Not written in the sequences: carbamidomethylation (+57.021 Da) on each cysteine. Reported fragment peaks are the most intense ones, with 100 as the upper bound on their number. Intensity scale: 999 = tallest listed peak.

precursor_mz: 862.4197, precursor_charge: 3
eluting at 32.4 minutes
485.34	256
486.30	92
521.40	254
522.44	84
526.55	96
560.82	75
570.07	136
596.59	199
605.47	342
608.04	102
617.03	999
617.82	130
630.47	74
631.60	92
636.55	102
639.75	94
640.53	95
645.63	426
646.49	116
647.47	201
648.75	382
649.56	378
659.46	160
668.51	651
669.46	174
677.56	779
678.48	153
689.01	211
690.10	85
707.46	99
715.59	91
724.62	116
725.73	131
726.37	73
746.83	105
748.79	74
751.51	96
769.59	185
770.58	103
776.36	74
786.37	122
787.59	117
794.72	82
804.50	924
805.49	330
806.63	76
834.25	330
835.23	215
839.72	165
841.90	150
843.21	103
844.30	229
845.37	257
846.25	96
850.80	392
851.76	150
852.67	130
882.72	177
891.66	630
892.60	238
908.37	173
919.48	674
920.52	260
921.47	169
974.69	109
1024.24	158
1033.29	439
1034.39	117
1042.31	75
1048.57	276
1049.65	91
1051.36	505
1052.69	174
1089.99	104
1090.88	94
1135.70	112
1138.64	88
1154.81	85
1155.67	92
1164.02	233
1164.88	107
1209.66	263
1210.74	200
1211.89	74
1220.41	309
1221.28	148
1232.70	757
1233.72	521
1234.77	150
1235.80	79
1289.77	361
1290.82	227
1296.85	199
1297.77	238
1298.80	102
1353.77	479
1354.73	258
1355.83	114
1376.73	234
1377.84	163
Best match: AGEARPGPTAE(me)SASGPSEDPSVNFLK
ID confidence: fair, 80%
Alternatives: AGE(me)ARPGPTAESASGPSEDPSVNFLK (speculative, 5%)
The fragments leave the site open.
Protein match: Sequestosome-1 (SQSTM1, Q13501); Precursor neutral mass: 2584.237 Da
Fragment annotation (first sequence): y11++ 617.03, y7+ 804.50, b15++ 677.56, y11+ 1232.70, y8+ 919.48, b15-H2O++ 668.51, b19++ 891.66, y11+ isotope 1233.72, y21++ 1051.36, b15+ 1353.77, b22++ 1033.29, y12++ 645.63, b14++ 648.75, y12+ 1289.77, b13++ 605.47, b18++ 834.25, y7+ isotope 805.49, b25++ 1220.41, y9+ 1048.57, b13+ 1209.66, y8+ isotope 920.52, b15+ isotope 1354.73, b5+ 485.34, y4+ 521.40, y13+ 1376.73, y12+ isotope 1290.82, y13++ 689.01, b13+ isotope 1210.74, b17++ 769.59, y16++ 839.72, y13+ isotope 1377.84, b12++ 570.07, y14++ 724.62, y10+ 1135.70, b23++ 1089.99, y6+ 707.46, b11++ 526.55, b5+ isotope 486.30, y9+ isotope 1049.65, b12+ 1138.64, y4+ isotope 522.44, b12-H2O++ 560.82

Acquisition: The origin of the sample is Homo sapiens. Triton X-100 lysis, soluble/insoluble fractionation, anti-HA magnetic bead immunoprecipitation, SDS-PAGE with 8 gel slices per sample, in-gel trypsin digestion; nanoAcquity C18 nanoLC, Orbitrap Elite data-dependent acquisition. The sample: strain: HEK293T; material: cells; extract: anti-HA immunoprecipitate. Protease: trypsin. Run on LTQ Orbitrap Elite, fragmented with CID. Fragment masses are of low resolution, good to about 0.5 m/z.